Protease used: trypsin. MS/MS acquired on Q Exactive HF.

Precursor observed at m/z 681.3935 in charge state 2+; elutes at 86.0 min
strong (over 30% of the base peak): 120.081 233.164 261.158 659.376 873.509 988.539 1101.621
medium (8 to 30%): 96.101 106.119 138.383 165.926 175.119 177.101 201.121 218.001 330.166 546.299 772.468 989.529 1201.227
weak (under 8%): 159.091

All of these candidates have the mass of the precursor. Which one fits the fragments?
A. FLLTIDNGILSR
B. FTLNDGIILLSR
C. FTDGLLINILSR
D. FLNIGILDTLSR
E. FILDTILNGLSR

E, peptide FILDTILNGLSR. Matched b and y ions stand at 5 for A, 1 for B, 1 for C, 3 for D and 8 for E.

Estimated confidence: 0.99
Labelled peaks:
mz,ion
175.119,y(1) +R
546.299,y(5)
659.376,y(6) +L
772.468,y(7) +I
873.509,y(8) +T
988.539,y(9) +D
1101.621,y(10) +L
261.158,b(2) +FI
233.164,a(2)
201.121,internal LS
330.166,internal LDT
120.081,imm(F)